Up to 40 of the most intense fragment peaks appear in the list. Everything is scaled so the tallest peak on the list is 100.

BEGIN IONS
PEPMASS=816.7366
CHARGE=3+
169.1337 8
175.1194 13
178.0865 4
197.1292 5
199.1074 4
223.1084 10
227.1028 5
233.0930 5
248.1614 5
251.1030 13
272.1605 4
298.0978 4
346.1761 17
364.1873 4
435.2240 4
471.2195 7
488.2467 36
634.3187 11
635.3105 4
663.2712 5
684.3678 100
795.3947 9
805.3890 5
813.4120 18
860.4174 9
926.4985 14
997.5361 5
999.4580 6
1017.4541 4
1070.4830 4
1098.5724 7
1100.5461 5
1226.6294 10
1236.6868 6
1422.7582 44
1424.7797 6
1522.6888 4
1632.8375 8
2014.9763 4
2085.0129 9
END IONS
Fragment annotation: 175.1194 = y1, 488.2467 = y4, 684.3678 = y6, 813.4120 = y7, 926.4985 = y8, 997.5361 = y9, 1098.5724 = y10, 1226.6294 = y12, 1422.7582 = y14, 2085.0129 = y19, 251.1030 = b2, 364.1873 = b3, 435.2240 = b4, 471.2195 = y4-NH3, 795.3947 = y7-H2O, 233.0930 = b2-H2O, 346.1761 = b3-H2O, 223.1084 = a2, 169.1337 = internal-PV-CO, 197.1292 = internal-PV, 199.1074 = internal-PT, 227.1028 = internal-EP, 272.1605 = internal-SIA, 298.0978 = internal-C(cam)H
Top candidate: YSIAFFC(cam)HPVGATALEPVPTDR, secure, 99%
Elemental formula: C112H166N28O32S | Calculated monoisotopic mass: 2447.1944 Da | Precursor mass error: -2.6 ppm | Explained intensity: 80% | Bond coverage: 12 of 21 | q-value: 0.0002 | Observed mass: 2447.188 Da | Residues whose order the peaks leave open: Y1-S2, F5-H8, P9-V10, G11-A12, P17-V18, P19-D21

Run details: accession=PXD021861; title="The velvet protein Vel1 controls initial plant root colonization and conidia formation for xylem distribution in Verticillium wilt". The sample comes from Verticillium dahliae JR2. Experimental condition: strain: JR2; material: mycelium; medium: potato dextrose medium; time: 72 h growth; extract: GFP-Trap affinity pull-down. The proteins were cleaved with trypsin. Instrument used: Q Exactive HF. Where isotope peaks gave a fragment's charge, it was converted to its singly charged m/z.